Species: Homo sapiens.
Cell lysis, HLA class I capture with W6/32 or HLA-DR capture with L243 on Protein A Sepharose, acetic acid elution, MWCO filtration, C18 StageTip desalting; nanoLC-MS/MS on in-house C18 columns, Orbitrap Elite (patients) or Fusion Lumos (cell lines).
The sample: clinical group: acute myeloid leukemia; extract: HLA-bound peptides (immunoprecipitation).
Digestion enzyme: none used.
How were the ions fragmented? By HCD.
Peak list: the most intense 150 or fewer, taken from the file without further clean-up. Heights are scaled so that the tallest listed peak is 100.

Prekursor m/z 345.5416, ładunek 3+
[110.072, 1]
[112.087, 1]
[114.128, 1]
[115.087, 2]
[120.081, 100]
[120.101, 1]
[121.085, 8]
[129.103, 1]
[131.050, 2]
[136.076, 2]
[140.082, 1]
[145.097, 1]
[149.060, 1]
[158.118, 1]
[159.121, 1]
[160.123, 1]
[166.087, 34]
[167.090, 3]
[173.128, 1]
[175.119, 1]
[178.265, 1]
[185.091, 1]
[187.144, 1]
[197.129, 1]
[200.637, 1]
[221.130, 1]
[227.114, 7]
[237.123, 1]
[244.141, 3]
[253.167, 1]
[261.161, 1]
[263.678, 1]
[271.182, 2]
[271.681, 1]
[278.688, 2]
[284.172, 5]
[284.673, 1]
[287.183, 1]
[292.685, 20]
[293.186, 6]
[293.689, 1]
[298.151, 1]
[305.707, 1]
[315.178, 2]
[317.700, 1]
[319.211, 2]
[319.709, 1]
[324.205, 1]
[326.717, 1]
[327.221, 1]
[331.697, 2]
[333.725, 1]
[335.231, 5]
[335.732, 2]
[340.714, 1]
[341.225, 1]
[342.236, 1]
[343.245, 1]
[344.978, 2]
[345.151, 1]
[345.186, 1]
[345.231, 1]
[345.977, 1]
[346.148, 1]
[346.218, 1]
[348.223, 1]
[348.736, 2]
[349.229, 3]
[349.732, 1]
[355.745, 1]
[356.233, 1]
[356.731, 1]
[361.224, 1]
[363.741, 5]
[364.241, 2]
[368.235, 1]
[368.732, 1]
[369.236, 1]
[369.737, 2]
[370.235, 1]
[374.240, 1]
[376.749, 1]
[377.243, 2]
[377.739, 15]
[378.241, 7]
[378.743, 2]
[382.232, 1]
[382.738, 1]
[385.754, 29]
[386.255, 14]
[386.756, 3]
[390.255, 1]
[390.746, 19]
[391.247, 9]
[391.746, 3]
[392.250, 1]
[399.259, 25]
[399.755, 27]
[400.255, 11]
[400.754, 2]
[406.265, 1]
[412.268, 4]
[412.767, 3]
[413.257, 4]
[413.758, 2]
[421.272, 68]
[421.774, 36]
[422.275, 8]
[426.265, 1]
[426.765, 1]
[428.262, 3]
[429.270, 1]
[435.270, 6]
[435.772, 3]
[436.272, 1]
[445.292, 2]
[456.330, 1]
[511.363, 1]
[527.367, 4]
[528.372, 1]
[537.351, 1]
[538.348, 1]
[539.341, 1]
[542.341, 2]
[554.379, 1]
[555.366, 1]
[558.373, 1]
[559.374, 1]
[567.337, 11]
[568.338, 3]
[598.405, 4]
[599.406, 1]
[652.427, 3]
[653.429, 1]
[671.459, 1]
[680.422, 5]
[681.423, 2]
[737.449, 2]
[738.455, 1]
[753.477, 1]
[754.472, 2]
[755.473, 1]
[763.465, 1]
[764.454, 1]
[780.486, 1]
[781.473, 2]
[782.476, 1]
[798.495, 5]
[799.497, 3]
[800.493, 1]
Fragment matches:
m/z 112.087: imm. R-NH3
m/z 120.081: imm. F
m/z 121.085: imm. F iso1
m/z 166.087: y1
m/z 167.090: y1 iso1
m/z 227.114: b2-NH3
m/z 237.123: y2
m/z 244.141: b2
m/z 284.172: b5-NH3 2+
m/z 284.673: b5-NH3 2+ iso1
m/z 287.183: a3
m/z 292.685: b5 2+
m/z 293.186: b5 2+ iso1
m/z 293.689: b5 2+ iso2
m/z 298.151: b3-NH3
m/z 315.178: b3
m/z 340.714: b6-NH3 2+
m/z 349.229: b6 2+
m/z 349.732: b6 2+ iso1
m/z 390.746: b7-H2O 2+
m/z 391.247: b7-H2O 2+ iso1
m/z 391.746: b7-H2O 2+ iso2
m/z 392.250: b7-H2O 2+ iso3
m/z 399.755: b7 2+
m/z 400.255: b7 2+ iso1
m/z 400.754: b7 2+ iso2
m/z 426.265: b8-H2O 2+
m/z 426.765: b8-H2O 2+ iso1
m/z 428.262: b4
m/z 429.270: b4 iso1
m/z 435.270: b8 2+
m/z 435.772: b8 2+ iso1
m/z 436.272: b8 2+ iso2
m/z 567.337: b5-NH3
m/z 568.338: b5-NH3 iso1
m/z 680.422: b6-NH3
m/z 681.423: b6-NH3 iso1
m/z 780.486: b7-H2O
m/z 781.473: b7-NH3
m/z 782.476: b7-NH3 iso1
m/z 798.495: b7
m/z 799.497: b7 iso1
Candidate peptides: {"SRALRLTAF": 0.99}
Elemental formula: C46H79N15O12; Precursor mass error: -0.3 ppm; Explained intensity: 49%; Backbone bonds with an ion: 7 of 8; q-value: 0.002; Protein match: Integrin alpha-L (ITGAL, P20701); Residues: 790-798; Species: Homo sapiens; Measured neutral mass: 1033.603 Da; Stretches of unproven order: S1-R2